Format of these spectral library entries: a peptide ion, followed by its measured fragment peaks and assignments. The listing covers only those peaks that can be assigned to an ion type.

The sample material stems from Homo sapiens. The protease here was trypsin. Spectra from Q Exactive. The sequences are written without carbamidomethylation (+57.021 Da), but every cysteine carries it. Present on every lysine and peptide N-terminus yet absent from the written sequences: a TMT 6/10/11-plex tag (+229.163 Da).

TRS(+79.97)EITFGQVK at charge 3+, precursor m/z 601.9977
120.081|50 "immonium F"
230.170|100 "intact tag"
244.163|18 "b2^2"
278.673|30 "b3-H3PO4^2"
327.662|13 "b3^2"
331.217|6 "b1"
343.195|39 "b4-H3PO4^2"
376.275|93 "y1"
450.259|11 "b6-H3PO4^2"
470.292|7 "b2-NH3"
475.344|39 "y2"
490.243|9 "b6-H2O^2"
586.376|9 "y3-NH3"
643.397|8 "y4-NH3"
660.423|38 "y4"
685.383|6 "b4-H3PO4"
807.490|17 "y5"
908.536|8 "y6"
Probability: 99%

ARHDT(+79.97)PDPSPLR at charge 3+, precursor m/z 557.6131
110.071|22 "immonium H"
112.087|6 "immonium R-NH3"
157.097|3 "int. PS-CO"
158.092|6 "y1-NH3"
167.081|6 "int. PS-H2O"
175.119|34 "y1"
183.149|9 "int. PL-CO"
185.092|5 "int. PS"
211.144|6 "int. PL"
213.086|3 "int. PD"
229.157|4 "b2^2"
230.170|17 "intact tag"
253.092|4 "int. HD"
289.173|8 "b3-NH3^2"
297.686|5 "b3^2"
301.207|4 "b1"
346.687|7 "b4-NH3^2"
355.200|21 "b4^2"
368.229|16 "y3-NH3"
385.255|7 "y3"
396.719|39 "b5-H3PO4^2"
440.281|7 "b2-NH3"
445.242|3 "b6-H3PO4^2"
455.261|3 "y4-NH3"
457.307|10 "b2"
472.287|4 "y4"
502.758|24 "b7-H3PO4^2"
524.955|4 "p-H3PO4^3"
551.328|7 "y5-H2O"
552.313|4 "y5-NH3"
569.339|100 "y5"
577.340|4 "b3-NH3"
594.800|5 "b9-H3PO4^2"
781.417|5 "y7"
Probability: 99%

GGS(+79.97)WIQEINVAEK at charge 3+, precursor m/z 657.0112
186.123|14 "int. NV-CO"
214.118|7 "int. NV"
228.134|14 "int. IN"
230.170|98 "intact tag"
240.097|16 "int. QE-H2O"
242.149|6 "int. IQ"
258.108|21 "int. QE"
344.212|16 "b2"
376.275|79 "y1"
413.234|43 "b3-H3PO4"
487.307|9 "y2-H2O"
505.317|57 "y2"
571.317|37 "y8-H2O^2"
576.354|90 "y3"
599.312|100 "b4-H3PO4"
675.424|18 "y4"
712.395|25 "b5-H3PO4"
782.380|18 "a5"
789.466|29 "y5"
810.372|30 "b5"
840.453|26 "b6-H3PO4"
938.429|7 "b6"
969.496|18 "b7-H3PO4"
1067.472|7 "b7"
Probability: 99%

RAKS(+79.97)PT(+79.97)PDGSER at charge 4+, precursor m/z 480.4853
112.086|18 "immonium R-NH3"
158.092|19 "y1-NH3"
175.119|91 "y1"
193.639|28 "b1^2"
230.170|100 "intact tag"
270.108|9 "int. PDG"
272.192|26 "b3^3"
287.135|7 "y2-NH3"
399.272|30 "b3-NH3^2"
430.205|9 "y4-H2O"
440.280|8 "b2-NH3"
442.295|23 "b4-H3PO4^2"
448.214|99 "y4"
457.308|7 "b2"
563.241|37 "y5"
642.281|7 "y6-H2O"
643.268|8 "y6-NH3"
660.294|71 "y6"
840.386|9 "y8-H3PO4"
Probability: 99%